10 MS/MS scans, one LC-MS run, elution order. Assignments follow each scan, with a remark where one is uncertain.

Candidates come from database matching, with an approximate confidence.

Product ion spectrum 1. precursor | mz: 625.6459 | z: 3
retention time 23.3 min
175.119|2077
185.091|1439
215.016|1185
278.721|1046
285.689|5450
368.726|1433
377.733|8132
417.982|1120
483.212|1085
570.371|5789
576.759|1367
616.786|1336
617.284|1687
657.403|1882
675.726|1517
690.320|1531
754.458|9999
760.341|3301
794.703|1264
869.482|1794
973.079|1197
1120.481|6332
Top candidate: KGGSETEASSADPSPGIKR selected as M+1 - good
Organism: Cricetulus griseus
Residues the ladder does not order: K1-A8, S9-A11, P15-K18
Peak identities: 175.119 y1 | 185.091 int. PS | 285.689 y5++ | 368.726 y7-H2O++ | 377.733 y7++ | 570.371 y5 | 657.403 y6 | 754.458 y7 | 760.341 b8 | 869.482 y8 | 1120.481 b12

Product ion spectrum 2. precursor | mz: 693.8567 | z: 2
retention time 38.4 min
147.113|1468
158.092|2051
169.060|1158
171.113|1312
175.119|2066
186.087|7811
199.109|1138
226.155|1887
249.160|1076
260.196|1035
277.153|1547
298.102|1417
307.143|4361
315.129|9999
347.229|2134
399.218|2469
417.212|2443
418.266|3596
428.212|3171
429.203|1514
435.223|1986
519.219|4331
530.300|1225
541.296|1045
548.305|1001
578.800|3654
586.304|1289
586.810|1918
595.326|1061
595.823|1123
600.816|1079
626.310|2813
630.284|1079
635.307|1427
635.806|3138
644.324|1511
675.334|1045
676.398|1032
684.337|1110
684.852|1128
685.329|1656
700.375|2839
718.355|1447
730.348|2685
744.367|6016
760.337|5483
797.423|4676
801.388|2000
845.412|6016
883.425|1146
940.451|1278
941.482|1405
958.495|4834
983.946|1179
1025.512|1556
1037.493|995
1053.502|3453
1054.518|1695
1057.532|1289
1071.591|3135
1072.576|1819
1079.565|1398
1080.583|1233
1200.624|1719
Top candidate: NAEILTPKPDC(cam)K selected as M+1 - firm
Organism: Cricetulus griseus
Residues the ladder does not order: N1-A2, P7-K8, P9-D10
Peak identities: 147.113 y1 | 158.092 a2 | 169.060 b2-NH3 | 171.113 int. TP-CO | 186.087 b2 | 199.109 int. TP | 226.155 int. PK | 298.102 b3-NH3 | 307.143 y2 | 315.129 b3 | 428.212 b4 | 519.219 y4 | 541.296 b5 | 600.816 y10++ | 630.284 y5-NH3 | 744.367 y6 | 845.412 y7 | 958.495 y8 | 1071.591 y9 | 1079.565 b10 | 1200.624 y10

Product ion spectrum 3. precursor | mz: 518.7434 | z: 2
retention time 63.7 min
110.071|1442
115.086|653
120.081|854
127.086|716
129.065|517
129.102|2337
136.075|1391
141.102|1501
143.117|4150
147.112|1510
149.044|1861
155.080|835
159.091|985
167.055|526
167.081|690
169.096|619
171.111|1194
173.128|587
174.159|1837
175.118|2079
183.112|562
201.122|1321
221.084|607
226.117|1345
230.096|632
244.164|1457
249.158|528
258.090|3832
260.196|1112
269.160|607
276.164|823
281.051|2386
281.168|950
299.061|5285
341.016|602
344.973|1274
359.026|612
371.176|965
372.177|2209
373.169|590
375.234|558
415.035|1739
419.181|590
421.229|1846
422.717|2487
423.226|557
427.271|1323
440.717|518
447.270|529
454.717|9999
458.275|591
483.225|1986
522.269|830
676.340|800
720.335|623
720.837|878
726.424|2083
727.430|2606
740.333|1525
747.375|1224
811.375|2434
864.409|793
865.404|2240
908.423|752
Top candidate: AGPAW(diox)M(ox)VTR - good
Precursor mass error: -8.2 ppm
Residues the ladder does not order: none
Peak identities: 129.065 b2 | 159.091 Imm-W | 175.118 y1 | 226.117 b3 | 276.164 y2 | 375.234 y3 | 422.717 y7-CH4SO++ | 454.717 y7++ | 483.225 y8++ | 522.269 y4 | 676.340 y5-CH4SO | 740.333 y5 | 747.375 y6-CH4SO | 811.375 y6 | 908.423 y7

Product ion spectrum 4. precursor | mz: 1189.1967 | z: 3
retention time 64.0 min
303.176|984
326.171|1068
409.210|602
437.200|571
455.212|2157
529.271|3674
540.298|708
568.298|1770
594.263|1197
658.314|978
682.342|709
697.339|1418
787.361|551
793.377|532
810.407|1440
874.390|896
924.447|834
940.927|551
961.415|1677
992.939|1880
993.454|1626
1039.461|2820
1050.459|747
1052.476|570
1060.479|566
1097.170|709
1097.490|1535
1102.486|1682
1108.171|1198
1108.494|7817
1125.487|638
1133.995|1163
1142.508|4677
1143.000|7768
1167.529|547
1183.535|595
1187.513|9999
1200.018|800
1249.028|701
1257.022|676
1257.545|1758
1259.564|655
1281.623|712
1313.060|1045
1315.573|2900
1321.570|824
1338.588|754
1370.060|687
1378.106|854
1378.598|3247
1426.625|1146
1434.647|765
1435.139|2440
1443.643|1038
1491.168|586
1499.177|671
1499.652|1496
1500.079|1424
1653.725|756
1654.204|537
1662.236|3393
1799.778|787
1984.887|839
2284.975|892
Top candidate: LEPDLELNQN(deam)DPSDGKNNQQGAPESSEEPEQR - fair; LEPDLELNQ(deam)NDPSDGKNNQQGAPESSEEPEQR - speculative; LEPDLELN(deam)QNDPSDGKNNQQGAPESSEEPEQR - speculative
Same sequence; the site is what is uncertain.
Peak identities for the leading candidate: 303.176 y2 | 326.171 int. PDL | 437.200 b4-H2O | 455.212 b4 | 529.271 y4 | 540.298 a5 | 568.298 b5 | 594.263 y10++ | 658.314 y5 | 682.342 int. PDLELN | 697.339 b6 | 787.361 y6 | 874.390 y7 | 940.927 b17++ | 961.415 y8 | 992.939 y18++ | 1050.459 y19++ | 1108.494 y30+++ | 1133.995 y21-NH3++ | 1142.508 y21++ | 1143.000 y21++ iso1 | 1183.535 precursor-NH3+++ | 1187.513 y10 | 1200.018 y22++ | 1249.028 y23-NH3++ | 1257.545 y23++ | 1313.060 y24-NH3++ | 1315.573 y12 | 1321.570 y24++ | 1370.060 y25-NH3++ | 1378.598 y25++ | 1426.625 y13-NH3 | 1435.139 y26++ | 1443.643 y13 | 1499.652 y27++ | 1653.725 y30-NH3++ | 1662.236 y30++ | 1799.778 y16 | 1984.887 y18

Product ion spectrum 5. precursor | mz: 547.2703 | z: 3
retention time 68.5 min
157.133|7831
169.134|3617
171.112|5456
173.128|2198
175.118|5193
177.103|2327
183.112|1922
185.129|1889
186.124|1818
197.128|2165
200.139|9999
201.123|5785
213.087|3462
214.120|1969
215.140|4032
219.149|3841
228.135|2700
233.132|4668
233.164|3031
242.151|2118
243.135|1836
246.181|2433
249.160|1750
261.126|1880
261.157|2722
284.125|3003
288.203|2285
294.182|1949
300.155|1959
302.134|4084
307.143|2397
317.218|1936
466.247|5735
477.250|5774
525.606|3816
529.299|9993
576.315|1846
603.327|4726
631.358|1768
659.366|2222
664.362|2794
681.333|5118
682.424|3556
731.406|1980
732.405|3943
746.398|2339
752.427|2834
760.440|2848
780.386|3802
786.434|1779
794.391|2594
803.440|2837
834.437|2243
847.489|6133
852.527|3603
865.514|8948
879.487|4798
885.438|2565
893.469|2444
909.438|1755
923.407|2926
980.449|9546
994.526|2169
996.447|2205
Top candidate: M(ox)LQEVEDENKLFK selected as M+1 - speculative
Peak identities: 197.128 b2-CH4SO | 233.132 a2 | 261.126 b2 | 294.182 y2 | 525.606 precursor-CH4SO+++ | 681.333 y11-NH3++ | 746.398 y12++ | 760.440 y6-H2O | 893.469 y7

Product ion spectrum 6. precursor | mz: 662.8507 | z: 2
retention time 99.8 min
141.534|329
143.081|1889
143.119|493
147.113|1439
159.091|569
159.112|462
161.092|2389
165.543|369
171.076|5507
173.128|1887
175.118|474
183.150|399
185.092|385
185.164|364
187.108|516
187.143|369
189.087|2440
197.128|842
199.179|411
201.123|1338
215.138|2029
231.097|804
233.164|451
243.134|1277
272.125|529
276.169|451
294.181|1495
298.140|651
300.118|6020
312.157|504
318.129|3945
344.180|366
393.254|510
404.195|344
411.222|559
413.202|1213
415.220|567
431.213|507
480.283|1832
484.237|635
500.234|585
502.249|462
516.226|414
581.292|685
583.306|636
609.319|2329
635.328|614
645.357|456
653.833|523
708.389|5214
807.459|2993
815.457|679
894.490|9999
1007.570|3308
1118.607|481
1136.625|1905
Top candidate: STELSVVESVFK - firm
Precursor mass error: -4.0 ppm
Organism: Cricetulus griseus
Specificity: one end was not made by the enzyme
Residues the ladder does not order: S1-T2, S9-V10
Peak identities: 147.113 y1 | 159.112 int. SV-CO | 161.092 a2 | 171.076 b2-H2O | 173.128 int. LS-CO | 187.108 int. SV | 189.087 b2 | 201.123 int. LS | 215.138 int. EL-CO | 231.097 int. TE | 243.134 int. EL | 276.169 y2-H2O | 294.181 y2 | 300.118 b3-H2O | 318.129 b3 | 344.180 int. TEL | 413.202 b4-H2O | 415.220 int. SVVE | 431.213 b4 | 480.283 y4 | 500.234 b5-H2O | 609.319 y5 | 708.389 y6 | 807.459 y7 | 894.490 y8 | 1007.570 y9 | 1118.607 y10-H2O | 1136.625 y10

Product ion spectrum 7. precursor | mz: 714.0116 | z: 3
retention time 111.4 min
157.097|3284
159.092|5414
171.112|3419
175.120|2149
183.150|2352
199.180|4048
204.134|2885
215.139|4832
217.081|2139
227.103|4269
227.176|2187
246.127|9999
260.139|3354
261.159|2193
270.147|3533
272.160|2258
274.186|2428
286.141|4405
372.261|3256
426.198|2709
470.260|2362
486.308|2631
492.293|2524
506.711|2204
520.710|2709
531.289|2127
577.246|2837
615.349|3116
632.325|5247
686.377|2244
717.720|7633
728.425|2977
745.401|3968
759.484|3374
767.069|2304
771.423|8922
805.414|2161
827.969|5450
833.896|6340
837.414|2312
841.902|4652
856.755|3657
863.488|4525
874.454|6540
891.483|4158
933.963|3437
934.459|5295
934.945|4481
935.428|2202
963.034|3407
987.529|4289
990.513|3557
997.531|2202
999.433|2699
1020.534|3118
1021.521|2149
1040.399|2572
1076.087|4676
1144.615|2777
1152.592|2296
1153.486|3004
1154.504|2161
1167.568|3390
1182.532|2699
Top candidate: GITWGEDTLM(ox)EYLENPKK - good
Precursor mass error: -3.0 ppm
Residues the ladder does not order: G1-I2, G5-L9, P16-K18
Peak identities: 159.092 Imm-W | 171.112 b2 | 272.160 b3 | 372.261 y3 | 486.308 y4 | 615.349 y5 | 632.325 y10-NH3++ | 728.425 y6 | 841.902 y14++ | 874.454 y7-NH3 | 891.483 y7 | 934.945 y15++ | 1020.534 y8 | 1167.568 y9

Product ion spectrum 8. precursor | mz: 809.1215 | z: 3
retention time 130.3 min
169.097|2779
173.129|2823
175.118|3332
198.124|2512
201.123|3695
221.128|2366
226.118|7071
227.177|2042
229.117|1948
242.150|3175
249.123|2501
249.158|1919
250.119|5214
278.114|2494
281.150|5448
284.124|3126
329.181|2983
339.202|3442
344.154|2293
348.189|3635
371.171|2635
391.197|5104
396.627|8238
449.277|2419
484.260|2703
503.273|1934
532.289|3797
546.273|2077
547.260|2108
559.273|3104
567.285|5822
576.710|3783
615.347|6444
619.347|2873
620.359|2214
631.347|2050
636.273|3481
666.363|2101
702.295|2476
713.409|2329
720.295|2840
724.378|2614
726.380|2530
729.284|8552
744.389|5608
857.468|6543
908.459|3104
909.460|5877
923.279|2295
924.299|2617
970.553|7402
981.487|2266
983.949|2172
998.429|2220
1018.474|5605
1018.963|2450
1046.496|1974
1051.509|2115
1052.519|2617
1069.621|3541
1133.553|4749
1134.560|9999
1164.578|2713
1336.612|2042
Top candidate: SLQTLAVAVASQNAVLLEGPIGSGK selected as M+2 - good
Residues the ladder does not order: S1-L2, T4-V7, A8-A14, G19-I21, G22-K25
Peak identities: 173.129 a2 | 201.123 b2 | 242.150 int. AVA | 284.124 int. EGP | 329.181 b3 | 348.189 y4 | 615.347 y7 | 619.347 y13-NH3++ | 713.409 b7 | 726.380 y8-H2O | 744.389 y8 | 857.468 y9 | 970.553 y10 | 1069.621 y11

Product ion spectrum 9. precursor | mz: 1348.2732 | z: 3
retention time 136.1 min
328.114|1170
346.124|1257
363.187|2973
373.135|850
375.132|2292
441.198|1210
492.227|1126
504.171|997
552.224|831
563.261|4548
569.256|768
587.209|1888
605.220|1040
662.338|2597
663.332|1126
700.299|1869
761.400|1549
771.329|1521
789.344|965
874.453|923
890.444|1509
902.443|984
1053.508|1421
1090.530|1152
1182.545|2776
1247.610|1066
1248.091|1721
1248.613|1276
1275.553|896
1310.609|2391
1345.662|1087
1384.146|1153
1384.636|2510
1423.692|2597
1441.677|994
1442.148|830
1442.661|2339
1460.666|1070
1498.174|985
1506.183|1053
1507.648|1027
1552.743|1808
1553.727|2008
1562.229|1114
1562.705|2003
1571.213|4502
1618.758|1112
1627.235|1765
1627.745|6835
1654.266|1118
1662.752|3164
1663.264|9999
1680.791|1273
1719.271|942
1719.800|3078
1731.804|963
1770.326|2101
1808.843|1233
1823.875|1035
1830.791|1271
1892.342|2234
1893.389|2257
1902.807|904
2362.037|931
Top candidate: MQDETIALEEDSADWEKELQ(deam)QELQEYEVVAESEK - tentative; MQDETIALEEDSADWEKELQQ(deam)ELQEYEVVAESEK - speculative
Same sequence; the site is what is uncertain.
Peak identities for the leading candidate: 328.114 int. DET-H2O | 346.124 int. DET | 363.187 y3 | 373.135 int. QDE | 375.132 b3 | 492.227 y4 | 504.171 b4 | 563.261 y5 | 587.209 b5-H2O | 605.220 b5 | 662.338 y6 | 700.299 b6-H2O | 761.400 y7 | 771.329 b7-H2O | 789.344 b7 | 890.444 y8 | 902.443 b8 | 1053.508 y9 | 1090.530 y18++ | 1182.545 y10 | 1248.091 y20++ | 1275.553 b11 | 1310.609 y11 | 1384.636 y23++ | 1423.692 y12 | 1442.148 y24++ | 1442.661 y24++ iso1 | 1498.174 y25-NH3++ | 1552.743 y13 | 1562.705 y26-NH3++ | 1571.213 y26++ | 1618.758 y27-H2O++ | 1627.745 y27++ | 1654.266 y28-H2O++ | 1663.264 y28++ | 1680.791 y14 | 1719.800 y29++ | 1731.804 b29-H2O++ | 1770.326 y30++ | 1892.342 y32++

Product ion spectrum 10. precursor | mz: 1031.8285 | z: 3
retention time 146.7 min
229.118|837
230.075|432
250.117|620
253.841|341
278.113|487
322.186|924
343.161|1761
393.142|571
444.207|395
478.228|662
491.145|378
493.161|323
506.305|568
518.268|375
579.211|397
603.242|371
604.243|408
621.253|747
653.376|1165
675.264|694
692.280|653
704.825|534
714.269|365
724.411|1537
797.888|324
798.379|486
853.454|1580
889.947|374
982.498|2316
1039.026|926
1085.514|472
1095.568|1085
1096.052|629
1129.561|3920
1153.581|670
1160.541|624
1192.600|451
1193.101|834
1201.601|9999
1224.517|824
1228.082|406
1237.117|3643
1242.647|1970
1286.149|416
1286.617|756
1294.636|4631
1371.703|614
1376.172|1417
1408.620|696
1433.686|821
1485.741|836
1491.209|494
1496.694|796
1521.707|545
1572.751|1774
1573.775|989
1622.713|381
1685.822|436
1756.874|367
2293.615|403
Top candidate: unknown

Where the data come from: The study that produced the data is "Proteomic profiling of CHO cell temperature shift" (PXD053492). The specimen is from Cricetulus griseus. Sample conditions: strain: CHO-K1 (monoclonal antibody producing); material: cells; medium: SFM-II; treatment: temperature shift to 31 °C. Proteins were cut into peptides with trypsin. The measurements used Orbitrap Eclipse as the mass spectrometer and HCD for fragmentation.